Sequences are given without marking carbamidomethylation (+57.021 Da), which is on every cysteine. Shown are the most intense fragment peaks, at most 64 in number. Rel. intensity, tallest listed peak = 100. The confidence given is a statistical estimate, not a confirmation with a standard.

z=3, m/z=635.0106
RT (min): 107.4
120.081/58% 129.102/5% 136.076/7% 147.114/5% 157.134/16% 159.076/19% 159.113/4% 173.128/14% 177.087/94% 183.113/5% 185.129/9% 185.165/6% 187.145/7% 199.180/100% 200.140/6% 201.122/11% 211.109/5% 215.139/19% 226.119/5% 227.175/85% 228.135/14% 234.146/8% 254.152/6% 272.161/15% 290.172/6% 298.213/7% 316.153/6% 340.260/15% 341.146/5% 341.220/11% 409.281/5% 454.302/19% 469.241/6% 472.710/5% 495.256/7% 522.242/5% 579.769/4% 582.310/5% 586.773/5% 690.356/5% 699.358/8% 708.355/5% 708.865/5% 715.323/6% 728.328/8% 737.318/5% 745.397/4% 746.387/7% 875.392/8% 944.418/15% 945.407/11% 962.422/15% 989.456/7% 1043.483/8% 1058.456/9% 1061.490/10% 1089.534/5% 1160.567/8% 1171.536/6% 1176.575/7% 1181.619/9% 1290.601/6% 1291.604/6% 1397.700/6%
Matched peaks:
177.09,y2+ +TG
290.17,y3+ +I
227.18,b2+ +IL
340.26,b3+ +L
454.30,b4+ +N
1181.62,b11+
708.36,b13++ +FS
159.08,y2-H2O+
272.16,y3-H2O+
582.31,b11-H2O++
1397.70,b13-H2O+
699.36,b13-H2O++
199.18,a2+
187.15,IT-CO internal
200.14,LN-CO internal
215.14,IT internal
226.12,PQ internal
228.14,LN internal
341.15,PQD internal
341.22,LLN internal
469.24,PQDK internal
120.08,imm. F
Proposed sequence: ILLNPQDKDGSFSVVITG
Estimated probability: 90%
Close rivals: -
Calculated monoisotopic mass: 1902.0098 Da
Error: +0.1 ppm
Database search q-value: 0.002
Protein match: Polymeric immunoglobulin receptor (PIGR, P01833)
Position in protein: 297-314
Taxon: Homo sapiens
Observed mass: 1902.010 Da
Termini: one end was not made by the enzyme

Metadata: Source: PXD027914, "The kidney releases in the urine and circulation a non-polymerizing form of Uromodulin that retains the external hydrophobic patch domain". The specimen is from Homo sapiens. Conditions of this sample: material: urine; method: Orbitrap Exploris 480, FAIMS 3 compensation voltages, 180 min gradient. Digestion enzyme: trypsin. Tandem mass spectra were obtained by HCD.